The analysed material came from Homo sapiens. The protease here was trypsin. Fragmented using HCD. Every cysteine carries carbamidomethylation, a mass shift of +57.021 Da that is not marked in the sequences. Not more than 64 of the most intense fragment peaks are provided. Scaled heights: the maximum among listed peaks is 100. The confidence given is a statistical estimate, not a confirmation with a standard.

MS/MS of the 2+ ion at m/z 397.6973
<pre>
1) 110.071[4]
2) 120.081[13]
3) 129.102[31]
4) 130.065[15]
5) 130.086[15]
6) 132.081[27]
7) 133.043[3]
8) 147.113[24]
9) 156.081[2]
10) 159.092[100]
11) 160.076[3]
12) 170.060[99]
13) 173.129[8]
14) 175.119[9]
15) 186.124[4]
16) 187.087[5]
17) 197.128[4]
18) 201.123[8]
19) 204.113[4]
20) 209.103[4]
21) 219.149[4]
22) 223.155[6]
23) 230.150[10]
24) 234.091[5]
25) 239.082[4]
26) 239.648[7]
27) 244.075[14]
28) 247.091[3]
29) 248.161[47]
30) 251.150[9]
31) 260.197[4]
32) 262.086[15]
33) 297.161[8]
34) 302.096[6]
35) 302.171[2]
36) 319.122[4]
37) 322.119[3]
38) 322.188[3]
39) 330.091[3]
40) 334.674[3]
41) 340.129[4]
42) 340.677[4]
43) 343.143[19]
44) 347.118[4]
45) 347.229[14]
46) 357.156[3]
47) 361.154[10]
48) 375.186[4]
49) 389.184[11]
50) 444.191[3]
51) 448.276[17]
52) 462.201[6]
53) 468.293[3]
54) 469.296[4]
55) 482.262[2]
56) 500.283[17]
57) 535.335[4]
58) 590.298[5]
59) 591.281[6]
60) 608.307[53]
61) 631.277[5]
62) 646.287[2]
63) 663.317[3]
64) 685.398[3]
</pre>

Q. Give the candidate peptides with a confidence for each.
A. WCTVTK (0.99)

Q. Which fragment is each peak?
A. 147.113 = y1, 248.161 = y2, 347.229 = y3, 448.276 = y4, 608.307 = y5, 347.118 = b2, 129.102 = y1-H2O, 130.086 = y1-NH3, 230.150 = y2-H2O, 590.298 = y5-H2O, 591.281 = y5-NH3, 319.122 = a2, 389.184 = prec-NH3^2+, 173.129 = internal TV-CO, 201.123 = internal TV, 234.091 = internal CT-CO, 244.075 = internal CT-H2O, 262.086 = internal CT, 302.171 = internal TVT, 343.143 = internal CTV-H2O, 361.154 = internal CTV, 462.201 = internal CTVT, 133.043 = C(cam) immonium, 159.092 = W immonium

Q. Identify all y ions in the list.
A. y1, y2, y3, y4 and y5.